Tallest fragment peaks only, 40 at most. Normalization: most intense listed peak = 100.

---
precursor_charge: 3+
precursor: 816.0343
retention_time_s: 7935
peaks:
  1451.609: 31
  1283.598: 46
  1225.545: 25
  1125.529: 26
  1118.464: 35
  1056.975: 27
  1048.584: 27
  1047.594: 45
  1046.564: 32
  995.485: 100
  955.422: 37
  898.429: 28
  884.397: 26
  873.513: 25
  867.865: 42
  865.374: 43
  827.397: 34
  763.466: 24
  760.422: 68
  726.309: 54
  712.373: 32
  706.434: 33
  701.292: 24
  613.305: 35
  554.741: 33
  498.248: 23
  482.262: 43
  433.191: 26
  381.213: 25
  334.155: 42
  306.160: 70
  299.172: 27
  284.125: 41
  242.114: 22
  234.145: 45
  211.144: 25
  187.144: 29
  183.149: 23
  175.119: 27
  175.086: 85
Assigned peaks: 234.145 y2+, 284.125 int. DPA, 306.160 a2+, 334.155 b2+, 381.213 y3+, 433.191 b6++, 482.262 y4+, 498.248 y9++, 554.741 b8++, 613.305 y5+, 712.373 y6+, 726.309 b11++, 827.397 y7+, 865.374 b6+, 867.865 b14++, 898.429 y8+, 995.485 y9+, 1056.975 y18++, 1225.545 y11+, 1451.609 b11+
Putative IDs:
* FWAHEH(cam)WGLDDPADVMTFSK [35%]
* FWAH(cam)EHWGLDDPADVMTFSK [35%]
* FWAHE(cam)HWGLDDPADVMTFSK [5%]
These differ only in where the modification sits.
Neutral mass: 2445.081 Da

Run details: The biological material was derived from Mus musculus. Recorded for this sample: genotype: wild type. Digestion: trypsin. Run on Q Exactive Plus, fragmented with HCD.